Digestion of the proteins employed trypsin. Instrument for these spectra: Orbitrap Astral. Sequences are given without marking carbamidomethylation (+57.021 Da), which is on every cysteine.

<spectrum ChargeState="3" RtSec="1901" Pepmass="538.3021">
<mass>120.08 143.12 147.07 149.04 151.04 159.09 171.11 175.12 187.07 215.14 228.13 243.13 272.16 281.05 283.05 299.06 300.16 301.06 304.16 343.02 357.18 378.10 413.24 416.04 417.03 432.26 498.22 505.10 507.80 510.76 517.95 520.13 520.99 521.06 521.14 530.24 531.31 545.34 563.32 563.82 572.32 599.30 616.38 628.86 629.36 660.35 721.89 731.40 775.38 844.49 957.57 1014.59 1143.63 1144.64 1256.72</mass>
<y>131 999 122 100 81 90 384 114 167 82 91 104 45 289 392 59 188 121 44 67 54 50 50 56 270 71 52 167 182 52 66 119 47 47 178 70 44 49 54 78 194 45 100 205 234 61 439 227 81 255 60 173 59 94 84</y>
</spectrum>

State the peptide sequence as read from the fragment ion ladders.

Precursor neutral mass is 1611.884 Da (m/z 538.3021, charge state 3+).

With water plus a proton (19.018) as the starting point, the y ladder from the C-terminus reads:
y1 175.12: +156.10 = R
y2 304.16: +129.04 = E
y3 432.26: +128.10 = K
y4 545.34: +113.08 = L/I
y5 616.38: +71.04 = A
y6 731.40: +115.02 = D
y7 844.49: +113.09 = L/I
y8 957.57: +113.08 = L/I
y9 1014.59: +57.02 = G
y10 1143.63: +129.04 = E
y11 1256.72: +113.09 = L/I
Interval from the last y ion to the full peptide (MH+): 356.17 = residues left unassigned

b ladder (N-terminus first), start = proton (1.007):
b2 171.11: +170.10 = a gap that could be A + V, or G + L/I
b3 228.13: +57.02 = G
b4 357.18: +129.05 = E
b6 599.30: +242.12 = a gap that could be E + L/I, or K + N, or N + Q

These steps get as far as {170.10}GELEGLLDALKER, leaving the gaps open. L = Leu or Ile.

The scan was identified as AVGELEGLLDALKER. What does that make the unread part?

170.10 = AV (calculated 170.106)
Calculated mass 1611.883 Da; observed 1611.884 Da.

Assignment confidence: 0.99
Explained peaks:
143.12 → a2
721.89 → y13++
171.11 → b2
844.49 → y7
629.36 → y11++ iso1
731.40 → y6
628.86 → y11++
572.32 → y10++
300.16 → GEL internal
507.80 → y9++
1014.59 → y9
187.07 → GE internal
175.12 → y1
243.13 → EL internal
616.38 → y5
228.13 → b3
1256.72 → y11
215.14 → EL-CO internal
432.26 → y3
957.57 → y8
1143.63 → y10
357.18 → b4
563.32 → y10-H2O++
413.24 → LEGL internal
545.34 → y4
599.30 → b6
304.16 → y2